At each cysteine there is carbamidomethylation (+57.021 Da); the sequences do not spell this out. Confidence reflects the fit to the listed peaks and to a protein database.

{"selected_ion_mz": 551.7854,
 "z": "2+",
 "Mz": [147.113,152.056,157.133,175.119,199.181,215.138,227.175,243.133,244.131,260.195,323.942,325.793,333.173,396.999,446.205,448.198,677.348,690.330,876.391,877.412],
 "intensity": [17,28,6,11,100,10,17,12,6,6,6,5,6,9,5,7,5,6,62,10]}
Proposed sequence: LIADIEDADK
Assignment confidence: 99%
PTMs: none; Chemical formula: C47H79N11O19; Theoretical neutral mass: 1101.5554 Da; Precursor error: +0.8 ppm; Intensity explained: 73%; Taxon: Caenorhabditis elegans
Peak assignments: 147.113: y1, 199.181: a2, 215.138: int. IE-CO, 227.175: b2, 243.133: int. IE, 244.131: y2-H2O, 333.173: y3, 448.198: y4, 690.330: y6, 876.391: y8

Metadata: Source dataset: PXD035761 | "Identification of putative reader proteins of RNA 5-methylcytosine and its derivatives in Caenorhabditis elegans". The biological material was derived from Caenorhabditis elegans. The sample: material: whole worm lysate, RNA bait pulldown; time: gravid adult; medium: NGM plates with E. coli HB101. Digestion of the proteins employed trypsin. Tandem mass spectra were obtained on Q Exactive. Multiply charged fragments may be listed at their singly charged m/z, since the data were charge-deconvoluted.